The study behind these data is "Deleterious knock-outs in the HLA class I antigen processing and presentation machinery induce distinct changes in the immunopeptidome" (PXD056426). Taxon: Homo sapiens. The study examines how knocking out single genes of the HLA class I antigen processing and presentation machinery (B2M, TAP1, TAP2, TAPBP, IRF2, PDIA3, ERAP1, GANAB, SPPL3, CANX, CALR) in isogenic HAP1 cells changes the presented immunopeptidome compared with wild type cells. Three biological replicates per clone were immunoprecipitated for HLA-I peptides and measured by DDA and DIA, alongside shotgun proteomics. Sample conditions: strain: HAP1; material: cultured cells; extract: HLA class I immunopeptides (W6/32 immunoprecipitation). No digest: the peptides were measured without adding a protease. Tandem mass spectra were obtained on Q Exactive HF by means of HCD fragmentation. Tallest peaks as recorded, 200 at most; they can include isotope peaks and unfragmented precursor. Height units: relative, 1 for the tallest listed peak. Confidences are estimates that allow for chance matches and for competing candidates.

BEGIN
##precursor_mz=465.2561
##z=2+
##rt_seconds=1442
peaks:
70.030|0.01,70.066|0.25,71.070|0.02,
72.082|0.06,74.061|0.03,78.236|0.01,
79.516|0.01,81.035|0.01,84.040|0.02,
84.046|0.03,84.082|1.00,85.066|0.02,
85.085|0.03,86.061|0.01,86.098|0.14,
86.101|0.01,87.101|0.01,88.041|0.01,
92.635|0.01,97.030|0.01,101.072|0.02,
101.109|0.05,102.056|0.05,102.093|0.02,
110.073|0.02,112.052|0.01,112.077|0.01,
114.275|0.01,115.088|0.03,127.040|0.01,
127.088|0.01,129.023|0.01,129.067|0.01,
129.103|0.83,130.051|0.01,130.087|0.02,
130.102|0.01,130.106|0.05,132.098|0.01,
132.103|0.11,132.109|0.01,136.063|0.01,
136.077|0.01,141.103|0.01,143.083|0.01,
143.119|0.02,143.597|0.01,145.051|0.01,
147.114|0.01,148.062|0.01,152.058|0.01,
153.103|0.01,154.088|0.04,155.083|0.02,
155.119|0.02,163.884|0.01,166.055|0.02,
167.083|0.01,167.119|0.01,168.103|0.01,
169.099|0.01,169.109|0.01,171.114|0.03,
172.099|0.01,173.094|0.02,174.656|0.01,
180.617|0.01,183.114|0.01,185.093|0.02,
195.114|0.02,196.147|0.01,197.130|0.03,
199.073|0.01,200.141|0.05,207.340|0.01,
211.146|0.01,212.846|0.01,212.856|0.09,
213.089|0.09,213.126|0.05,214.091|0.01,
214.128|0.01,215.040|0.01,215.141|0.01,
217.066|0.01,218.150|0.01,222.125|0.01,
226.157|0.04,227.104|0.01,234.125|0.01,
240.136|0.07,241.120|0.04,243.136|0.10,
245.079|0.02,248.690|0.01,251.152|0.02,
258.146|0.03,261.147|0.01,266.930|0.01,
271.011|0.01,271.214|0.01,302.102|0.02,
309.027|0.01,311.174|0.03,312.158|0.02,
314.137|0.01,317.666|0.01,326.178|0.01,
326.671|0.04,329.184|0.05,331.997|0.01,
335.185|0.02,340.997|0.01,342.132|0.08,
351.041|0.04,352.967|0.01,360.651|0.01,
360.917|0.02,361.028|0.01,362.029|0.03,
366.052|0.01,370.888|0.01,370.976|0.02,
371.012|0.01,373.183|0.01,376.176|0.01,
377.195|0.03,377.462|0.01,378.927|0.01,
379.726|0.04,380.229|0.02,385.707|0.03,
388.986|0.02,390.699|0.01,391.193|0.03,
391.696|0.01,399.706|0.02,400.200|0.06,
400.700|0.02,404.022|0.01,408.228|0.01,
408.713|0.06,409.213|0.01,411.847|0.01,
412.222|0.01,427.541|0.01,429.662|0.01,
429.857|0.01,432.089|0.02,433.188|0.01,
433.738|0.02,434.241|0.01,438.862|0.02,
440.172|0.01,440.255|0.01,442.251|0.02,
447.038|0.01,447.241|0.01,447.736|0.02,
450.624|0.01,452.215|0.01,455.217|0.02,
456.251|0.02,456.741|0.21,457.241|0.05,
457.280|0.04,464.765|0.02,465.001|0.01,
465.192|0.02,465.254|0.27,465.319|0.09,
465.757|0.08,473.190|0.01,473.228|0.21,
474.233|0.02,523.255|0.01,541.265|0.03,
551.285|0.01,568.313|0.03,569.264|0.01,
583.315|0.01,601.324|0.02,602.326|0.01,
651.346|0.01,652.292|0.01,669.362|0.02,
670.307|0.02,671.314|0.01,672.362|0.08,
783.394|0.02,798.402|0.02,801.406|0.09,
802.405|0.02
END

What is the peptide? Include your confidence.
KEAKPDEL (99%)

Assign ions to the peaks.
y(1) (132.103), y(2) (261.147), y(3) (376.176), y(4) (473.228), y(5) (601.324), y(6) (672.362), y(7) (801.406), b(2) (258.146), b(3) (329.184), b(4) (457.280), b(6) (669.362), b(6)++ (335.185), b(7) (798.402), b(7)++ (399.706), y(2)-H2O (243.136), y(4)-H2O (455.217), y(5)-H2O (583.315), y(7)-H2O (783.394), b(2)-H2O (240.136), b(2)-NH3 (241.120), b(3)-H2O (311.174), b(3)-NH3 (312.158), b(4)-NH3 (440.255), b(6)-H2O (651.346), b(6)-H2O++ (326.178), b(6)-NH3++ (326.671), b(7)-H2O++ (390.699), b(7)-NH3++ (391.193), a(1) (101.109), prec-H2O++ (456.251), prec-NH3++ (456.741), prec++ (465.254), int PDE (342.132), int AKPD (412.222), imm(P) (70.066), imm(E-H2O) (84.046), imm(K-NH3) (84.082), imm(L/I) (86.098), imm(D) (88.041), imm(E) (102.056), imm(P) M+1 (71.070), imm(K-NH3) M+1 (85.085), imm(L/I) M+1 (87.101), b(7)-NH3++ M+1 (391.696), prec-NH3++ M+1 (457.241), prec++ M+1 (465.757), y(4) M+1 (474.233), y(5) M+1 (602.326), y(7) M+1 (802.405)

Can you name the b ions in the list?
b2, b3, b4, b6 and b7.

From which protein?
Vesicle-associated membrane protein-associated protein A (VAPA, Q9P0L0), residues 114 to 121.